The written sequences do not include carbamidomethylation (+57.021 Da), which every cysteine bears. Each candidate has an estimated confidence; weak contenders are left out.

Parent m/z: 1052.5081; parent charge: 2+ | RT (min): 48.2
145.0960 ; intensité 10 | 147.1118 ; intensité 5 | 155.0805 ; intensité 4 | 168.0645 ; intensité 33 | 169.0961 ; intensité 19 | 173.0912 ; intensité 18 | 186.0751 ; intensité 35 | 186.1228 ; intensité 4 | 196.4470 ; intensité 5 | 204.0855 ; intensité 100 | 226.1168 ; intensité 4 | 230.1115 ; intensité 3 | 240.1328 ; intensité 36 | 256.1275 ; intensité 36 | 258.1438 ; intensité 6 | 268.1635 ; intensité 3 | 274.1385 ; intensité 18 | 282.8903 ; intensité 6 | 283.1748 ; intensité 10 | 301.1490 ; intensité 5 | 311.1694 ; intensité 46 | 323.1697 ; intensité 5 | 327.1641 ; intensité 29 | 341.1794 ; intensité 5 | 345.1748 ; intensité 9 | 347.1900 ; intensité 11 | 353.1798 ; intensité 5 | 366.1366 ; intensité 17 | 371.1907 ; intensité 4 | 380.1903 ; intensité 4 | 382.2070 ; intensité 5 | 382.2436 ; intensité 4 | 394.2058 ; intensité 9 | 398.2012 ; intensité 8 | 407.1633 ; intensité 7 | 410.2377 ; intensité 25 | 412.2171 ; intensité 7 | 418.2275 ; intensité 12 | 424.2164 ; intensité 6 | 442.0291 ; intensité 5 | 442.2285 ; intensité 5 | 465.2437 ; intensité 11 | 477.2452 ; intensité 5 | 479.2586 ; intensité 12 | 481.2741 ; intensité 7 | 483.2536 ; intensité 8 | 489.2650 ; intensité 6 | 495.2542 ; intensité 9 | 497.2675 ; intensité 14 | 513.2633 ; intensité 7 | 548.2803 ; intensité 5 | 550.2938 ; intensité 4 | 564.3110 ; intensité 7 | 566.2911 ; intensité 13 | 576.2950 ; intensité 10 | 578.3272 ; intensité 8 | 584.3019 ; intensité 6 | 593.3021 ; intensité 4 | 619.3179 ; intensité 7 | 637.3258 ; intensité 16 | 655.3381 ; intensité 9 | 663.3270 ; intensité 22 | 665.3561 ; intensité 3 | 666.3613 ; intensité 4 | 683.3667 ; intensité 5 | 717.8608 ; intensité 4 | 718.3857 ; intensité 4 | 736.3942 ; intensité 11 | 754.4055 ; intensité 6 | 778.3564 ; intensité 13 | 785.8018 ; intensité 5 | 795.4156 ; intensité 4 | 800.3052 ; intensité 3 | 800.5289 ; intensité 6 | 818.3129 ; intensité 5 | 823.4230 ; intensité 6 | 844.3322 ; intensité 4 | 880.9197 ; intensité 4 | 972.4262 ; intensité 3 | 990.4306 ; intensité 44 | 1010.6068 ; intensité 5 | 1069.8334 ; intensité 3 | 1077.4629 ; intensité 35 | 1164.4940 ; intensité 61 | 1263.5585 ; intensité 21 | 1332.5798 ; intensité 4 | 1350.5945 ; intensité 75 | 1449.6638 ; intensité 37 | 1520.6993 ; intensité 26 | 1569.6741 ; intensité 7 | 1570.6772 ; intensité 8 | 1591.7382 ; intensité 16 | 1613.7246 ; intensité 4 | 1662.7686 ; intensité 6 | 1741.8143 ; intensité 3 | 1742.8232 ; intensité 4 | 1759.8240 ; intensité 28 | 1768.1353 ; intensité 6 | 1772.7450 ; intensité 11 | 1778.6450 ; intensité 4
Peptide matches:
  TATAPAAAVSVSSPDDSSAAAEK 99%
Mods: none
Calculated mass: 2102.9968 Da
Precursor mass error: +2.3 ppm
Intensity explained: 64%
Cleavages seen: 19 of 22
From protein: PYM homolog 1, exon junction complex associated factor (PYM1, A0A671U422)
Location: 136-158
Neutral mass: 2103.002 Da
Fragment matches:
y14+ 1350.59
y12+ 1164.49
internal-APAA 311.17
y10+ 990.43
y15+ 1449.66
b3-H2O+ 256.13
internal-APA 240.13
y11+ 1077.46
b4-H2O+ 327.16
y19+ 1759.82
y16+ 1520.70
internal-PAAAV 410.24
y7+ 663.33
y13+ 1263.56
internal-AP 169.10
b2+ 173.09
b3+ 274.14
y17+ 1591.74
b8-H2O+ 637.33
internal-PAAAVS 497.27
b7-H2O+ 566.29
y8+ 778.36
y4+ 418.23
b9-H2O+ 736.39
y3+ 347.19
a2+ 145.10
y6+ 576.30
b6-H2O+ 495.25
b8+ 655.34
b4+ 345.17
b6+ 513.26
y5+ 489.27
y18+ 1662.77
b7+ 584.30
b10-H2O+ 823.42
b9+ 754.41
y2-H2O+ 258.14
b5-H2O+ 424.22
b5+ 442.23
internal-ATAP 341.18
internal-SAAA 301.15
y1+ 147.11
b2-H2O+ 155.08
y19-H2O+ isotope 1742.82
y14-H2O+ 1332.58
internal-VSSP 371.19
internal-SAA 230.11
y19-H2O+ 1741.81
y10-H2O+ 972.43

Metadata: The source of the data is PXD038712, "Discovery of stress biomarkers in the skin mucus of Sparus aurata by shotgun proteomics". The origin of the sample is Sparus aurata. Conditions of this sample: material: skin mucus; treatment: hypoxia. Protease: trypsin. Measured on Q Exactive.